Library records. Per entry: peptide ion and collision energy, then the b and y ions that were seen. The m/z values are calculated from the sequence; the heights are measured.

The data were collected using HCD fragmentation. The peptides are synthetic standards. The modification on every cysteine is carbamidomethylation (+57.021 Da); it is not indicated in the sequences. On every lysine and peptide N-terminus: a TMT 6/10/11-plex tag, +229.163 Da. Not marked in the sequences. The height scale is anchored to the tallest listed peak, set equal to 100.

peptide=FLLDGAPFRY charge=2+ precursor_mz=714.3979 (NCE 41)
[
182.081	1 y1
338.182	5 y2
377.239	47 b1
490.323	37 b2
582.303	10 y4
603.407	17 b3
623.861	2 b9 2+
653.341	3 y5
710.362	100 y6
718.434	46 b4
775.455	44 b5
825.389	8 y7
846.492	34 b6
938.473	7 y8
1051.557	9 y9
1090.613	4 b8
]

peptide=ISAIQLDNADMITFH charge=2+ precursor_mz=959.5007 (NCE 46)
[
156.077	100 y1
303.145	13 y2
343.254	26 b1
404.193	3 y3
430.286	39 b2
501.323	82 b3
614.407	48 b4
742.466	36 b5
855.550	5 b6
970.577	8 b7
1084.620	2 b8
1270.684	3 b10
]

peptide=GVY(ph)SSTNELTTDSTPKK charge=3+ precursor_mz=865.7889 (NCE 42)
[
287.192	61 b1
376.276	96 y1
386.260	88 b2
415.797	59 y3 2+
466.321	10 y4 2+
509.837	86 y5 2+
567.350	11 y6 2+
617.874	12 y7 2+
629.290	47 b3
668.398	11 y8 2+
716.322	47 b4
803.354	24 b5
830.586	100 y3
904.401	16 b6
931.634	15 y4
1018.444	36 b7
1018.666	30 y5
1133.693	10 y6
1147.487	35 b8
1234.741	16 y7
1335.788	11 y8
]

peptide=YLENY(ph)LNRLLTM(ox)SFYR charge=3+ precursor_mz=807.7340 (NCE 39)
[
175.119	100 y1
338.182	16 y2
393.234	57 b1
485.251	20 y3
506.318	30 b2
572.283	21 y4
601.821	3 y9 2+
635.360	32 b3
658.843	2 y10 2+
688.334	52 b8 2+
715.385	2 y11 2+
719.318	3 y5
744.876	44 b9 2+
749.403	36 b4
801.418	26 b10 2+
820.366	7 y6
851.942	4 b11 2+
925.460	2 b12 2+
933.450	5 y7
968.976	3 b13 2+
992.433	16 b5
1014.984	2 y15 2+
1046.534	3 y8
1105.517	8 b6
1124.042	3 b15 2+
1219.560	4 b7
]

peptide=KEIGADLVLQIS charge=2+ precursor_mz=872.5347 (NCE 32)
[
106.050	2 y1
219.134	3 y2
347.193	2 y3
536.824	56 b6 2+
587.428	3 b1
593.366	72 b7 2+
642.900	100 b8 2+
699.442	58 b9 2+
716.471	2 b2
763.471	62 b10 2+
820.013	6 b11 2+
829.555	2 b3
957.613	1 b5
1072.640	7 b6
1185.724	7 b7
1284.793	9 b8
1397.877	6 b9
1525.935	1 b10
]

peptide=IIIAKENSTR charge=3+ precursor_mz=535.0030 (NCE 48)
[
175.119	96 y1
276.167	17 y2
343.254	100 b1
363.199	10 y3
456.338	82 b2
477.242	31 y4
499.362	22 b5 2+
517.793	9 y7 2+
563.884	10 b6 2+
569.422	33 b3
574.335	10 y8 2+
606.284	11 y5
620.905	8 b7 2+
630.877	9 y9 2+
640.460	16 b4
1034.579	8 y7
]

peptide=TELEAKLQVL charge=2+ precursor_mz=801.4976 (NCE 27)
[
231.170	1 y2
331.218	5 b1
359.229	1 y3
460.260	10 b2
565.845	11 b6 2+
573.345	4 b3
622.387	17 b7 2+
686.416	62 b8 2+
702.387	9 b4
735.950	100 b9 2+
773.424	5 b5
900.608	7 y6
1029.651	4 y7
1142.735	4 y8
1243.766	2 b7
1271.777	2 y9
]